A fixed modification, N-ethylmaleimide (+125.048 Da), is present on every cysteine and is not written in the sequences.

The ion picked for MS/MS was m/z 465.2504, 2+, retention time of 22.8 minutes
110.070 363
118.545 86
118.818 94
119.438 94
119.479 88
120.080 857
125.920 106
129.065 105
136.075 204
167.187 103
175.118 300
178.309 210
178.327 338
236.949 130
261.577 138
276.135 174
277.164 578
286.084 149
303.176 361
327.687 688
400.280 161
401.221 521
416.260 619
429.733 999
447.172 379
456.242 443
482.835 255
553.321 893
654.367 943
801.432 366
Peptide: AGFTHLQR [0.99]
Mods: none
Intensity explained: 76%
Cleavage: one end was not made by the enzyme
Annotation:
175.12	y1
303.18	y2
416.26	y3
553.32	y4
277.16	y4 2+
654.37	y5
327.69	y5 2+
801.43	y6
401.22	y6 2+
429.73	y7 2+
129.07	b2
276.14	b3
456.24	p-H2O 2+
110.07	immonium H
120.08	immonium F

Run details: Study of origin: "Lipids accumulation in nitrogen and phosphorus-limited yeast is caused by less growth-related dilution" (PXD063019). The study's record names Yarrowia lipolytica and Rhodotorula toruloides. Sample conditions: strain: IFO0880; material: cells; method: label-free data-dependent acquisition, Orbitrap Fusion Lumos. The peptides come from proteins digested with trypsin. Fragmentation by HCD.